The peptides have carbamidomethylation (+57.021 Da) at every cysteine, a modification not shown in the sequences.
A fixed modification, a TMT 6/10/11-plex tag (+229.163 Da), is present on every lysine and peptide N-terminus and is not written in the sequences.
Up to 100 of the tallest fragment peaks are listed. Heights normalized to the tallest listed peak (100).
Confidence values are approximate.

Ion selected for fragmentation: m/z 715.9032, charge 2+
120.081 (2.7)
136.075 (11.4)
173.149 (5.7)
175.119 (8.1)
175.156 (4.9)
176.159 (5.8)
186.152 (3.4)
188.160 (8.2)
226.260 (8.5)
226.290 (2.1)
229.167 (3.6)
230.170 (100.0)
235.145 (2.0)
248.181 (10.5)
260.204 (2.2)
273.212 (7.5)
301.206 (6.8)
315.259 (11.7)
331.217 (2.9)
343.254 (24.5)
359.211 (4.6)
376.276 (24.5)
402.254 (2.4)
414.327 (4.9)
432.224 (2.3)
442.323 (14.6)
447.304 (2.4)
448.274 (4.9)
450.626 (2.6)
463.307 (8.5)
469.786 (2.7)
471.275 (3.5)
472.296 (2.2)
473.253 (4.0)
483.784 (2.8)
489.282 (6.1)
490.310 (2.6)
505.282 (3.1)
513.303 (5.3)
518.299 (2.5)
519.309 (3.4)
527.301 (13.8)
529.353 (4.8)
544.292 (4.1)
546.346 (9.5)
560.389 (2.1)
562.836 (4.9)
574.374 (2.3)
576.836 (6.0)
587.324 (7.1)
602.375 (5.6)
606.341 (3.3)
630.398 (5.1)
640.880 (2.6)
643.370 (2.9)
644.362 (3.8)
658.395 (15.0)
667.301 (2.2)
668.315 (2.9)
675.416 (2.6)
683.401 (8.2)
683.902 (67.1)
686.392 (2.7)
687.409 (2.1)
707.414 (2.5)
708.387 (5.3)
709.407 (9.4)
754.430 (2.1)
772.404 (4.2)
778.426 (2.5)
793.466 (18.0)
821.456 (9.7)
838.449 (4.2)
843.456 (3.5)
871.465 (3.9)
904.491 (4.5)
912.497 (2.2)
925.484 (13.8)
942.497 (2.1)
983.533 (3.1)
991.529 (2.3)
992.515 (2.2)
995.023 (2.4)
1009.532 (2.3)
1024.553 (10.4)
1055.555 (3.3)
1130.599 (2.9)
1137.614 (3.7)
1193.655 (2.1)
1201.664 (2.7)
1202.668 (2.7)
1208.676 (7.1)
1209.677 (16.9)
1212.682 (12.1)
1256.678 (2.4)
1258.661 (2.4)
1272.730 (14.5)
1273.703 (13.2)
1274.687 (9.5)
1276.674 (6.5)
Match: AFASATNYK
Certainty: 90%
Chemical formula: C60[13C]8H105N13[15N]2O18 | Theoretical neutral mass: 1429.7971 Da | Mass error: -3.7 ppm | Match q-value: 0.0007 | Protein's organism: Homo sapiens | Observed mass: 1429.792 Da | Order not fixed by the main ion series: N7-Y8
Explained peaks: 120.081 = imm F, 136.075 = imm Y, 230.170 = cleaved tag, 273.212 = a1, 301.206 = b1, 376.276 = y1, 448.274 = b2, 519.309 = b3, 606.341 = b4, 754.430 = y4, 778.426 = b6, 912.497 = y6, 983.533 = y7, 1130.599 = y8

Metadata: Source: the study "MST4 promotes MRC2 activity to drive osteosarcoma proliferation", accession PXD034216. The sample material stems from Homo sapiens. The sample: strain: SaOS-2; material: osteosarcoma cells; tmt mix: MST4 overexpression and empty vector control, three replicates each. The proteins were cleaved with trypsin. These are HCD spectra acquired on Orbitrap Fusion.